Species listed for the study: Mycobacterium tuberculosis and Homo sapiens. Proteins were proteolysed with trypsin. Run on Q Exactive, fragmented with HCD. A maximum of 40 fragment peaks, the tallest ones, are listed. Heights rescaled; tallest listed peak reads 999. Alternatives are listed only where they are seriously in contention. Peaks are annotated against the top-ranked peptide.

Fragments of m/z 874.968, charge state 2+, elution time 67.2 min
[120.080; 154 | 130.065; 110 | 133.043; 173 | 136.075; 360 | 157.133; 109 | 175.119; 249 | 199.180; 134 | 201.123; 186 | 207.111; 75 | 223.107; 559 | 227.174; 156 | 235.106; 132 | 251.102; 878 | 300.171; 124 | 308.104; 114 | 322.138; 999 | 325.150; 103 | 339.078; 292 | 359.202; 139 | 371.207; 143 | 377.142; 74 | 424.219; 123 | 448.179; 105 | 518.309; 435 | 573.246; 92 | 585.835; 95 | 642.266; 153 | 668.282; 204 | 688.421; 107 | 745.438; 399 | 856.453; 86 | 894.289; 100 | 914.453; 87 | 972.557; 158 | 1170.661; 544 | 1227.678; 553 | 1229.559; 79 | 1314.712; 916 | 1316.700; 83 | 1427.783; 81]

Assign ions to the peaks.
120.080 → imm F
136.075 → imm Y
175.119 → y1
201.123 → int. IS
207.111 → int. YA-CO
223.107 → a2
235.106 → int. YA
251.102 → b2
322.138 → b3
518.309 → y4
585.835 → y11²⁺
688.421 → y6
745.438 → y7
856.453 → y8-NH3
972.557 → y9
1170.661 → y11
1227.678 → y12
1314.712 → y13
1427.783 → y14

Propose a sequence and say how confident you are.
SYAISGPTVQGGLPVFR
Posterior probability: 99%